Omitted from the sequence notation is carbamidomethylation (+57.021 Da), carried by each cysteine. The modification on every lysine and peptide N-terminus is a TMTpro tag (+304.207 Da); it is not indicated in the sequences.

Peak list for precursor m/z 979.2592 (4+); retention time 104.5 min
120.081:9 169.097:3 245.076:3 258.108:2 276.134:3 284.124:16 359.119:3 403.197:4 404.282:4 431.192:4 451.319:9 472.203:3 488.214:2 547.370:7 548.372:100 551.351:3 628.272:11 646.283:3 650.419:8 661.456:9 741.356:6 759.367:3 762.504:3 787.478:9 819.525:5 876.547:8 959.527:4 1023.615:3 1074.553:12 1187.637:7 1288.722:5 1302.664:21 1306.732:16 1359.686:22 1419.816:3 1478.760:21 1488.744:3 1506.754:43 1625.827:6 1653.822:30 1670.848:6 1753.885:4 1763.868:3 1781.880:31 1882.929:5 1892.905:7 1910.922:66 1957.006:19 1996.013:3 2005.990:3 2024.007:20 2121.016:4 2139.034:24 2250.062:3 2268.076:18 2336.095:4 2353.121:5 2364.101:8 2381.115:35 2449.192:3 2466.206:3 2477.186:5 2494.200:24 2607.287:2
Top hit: VFVHGDDLDGFFQEIDENILPADFGGTLPK
Probability correct: 99%
Other possibilities: nothing close
Mods: only the fixed ones | Chemical formula: C168[13C]14H271N37[15N]4O54 | Calculated monoisotopic mass: 3913.0071 Da | Error: +0.1 ppm | Explained intensity: 82% | Backbone bonds with an ion: 25 of 29 | Taxon: Rattus norvegicus | Precursor neutral mass: 3913.008 Da
Labelled peaks:
- 451.319: y1
- 548.372: y2
- 661.456: y3
- 762.504: y4
- 819.525: y5
- 876.547: y6
- 1023.615: y7
- 1306.732: y10
- 1419.816: y11
- 404.282: b1
- 551.351: b2
- 650.419: b3
- 787.478: b4
- 959.527: b6
- 1074.553: b7
- 1187.637: b8
- 1302.664: b9
- 1359.686: b10
- 1506.754: b11
- 1653.822: b12
- 1781.880: b13
- 1910.922: b14
- 2024.007: b15
- 2139.034: b16
- 2268.076: b17
- 1288.722: y10-H2O
- 1488.744: b11-H2O
- 1763.868: b13-H2O
- 1892.905: b14-H2O
- 2005.990: b15-H2O
- 2121.016: b16-H2O
- 2250.062: b17-H2O
- 2364.101: b18-H2O
- 2477.186: b19-H2O
- 1478.760: a11
- 1625.827: a12
- 1753.885: a13
- 1882.929: a14
- 1996.013: a15
- 169.097: internal PA
- 245.076: internal DE
- 258.108: internal QE
- 276.134: internal FQ
- 284.124: internal PAD
- 359.119: internal DEN
- 431.192: internal PADF
- 472.203: internal IDEN
- 488.214: internal PADFG
- 120.081: immonium F

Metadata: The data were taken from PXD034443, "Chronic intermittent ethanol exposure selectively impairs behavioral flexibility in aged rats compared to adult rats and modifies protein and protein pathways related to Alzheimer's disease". Source species: Rattus norvegicus. Recorded for this sample: material: hippocampus; time: aged (70 weeks old at start); tmt mix: ethanol gavage and water gavage rats; fraction: 24. Protease used: trypsin. The data come from Q Exactive HF.